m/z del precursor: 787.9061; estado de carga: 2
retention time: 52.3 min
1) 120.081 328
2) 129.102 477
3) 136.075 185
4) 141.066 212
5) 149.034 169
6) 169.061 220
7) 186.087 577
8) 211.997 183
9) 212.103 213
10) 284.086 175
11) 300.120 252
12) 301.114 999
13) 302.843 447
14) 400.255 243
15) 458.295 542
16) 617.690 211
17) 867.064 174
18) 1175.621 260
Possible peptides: {"ANDVPDSITGFPTIK": 0.90}
Modified residues: none
Chemical formula: C70H111N17O24
Explained intensity: 65%
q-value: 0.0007
Neutral mass: 1573.798 Da
Peptide ends: one end was not made by the enzyme
Stretches of unproven order: A1-N2, P5-F11, P12-K15
Peak labels: y4 (458.295), y11 (1175.621), b2 (186.087), b3 (301.114), y1-H2O (129.102), b2-NH3 (169.061), b3-NH3 (284.086), internal-PDS (300.120), Imm-F (120.081)

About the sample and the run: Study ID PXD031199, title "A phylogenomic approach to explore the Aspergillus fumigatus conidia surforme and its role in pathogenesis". Conditions of this sample: material: conidial surface peptides (trypsin shaving); medium: potato dextrose agar. Protease used: trypsin. Measurements were performed with Q Exactive HF as the instrument.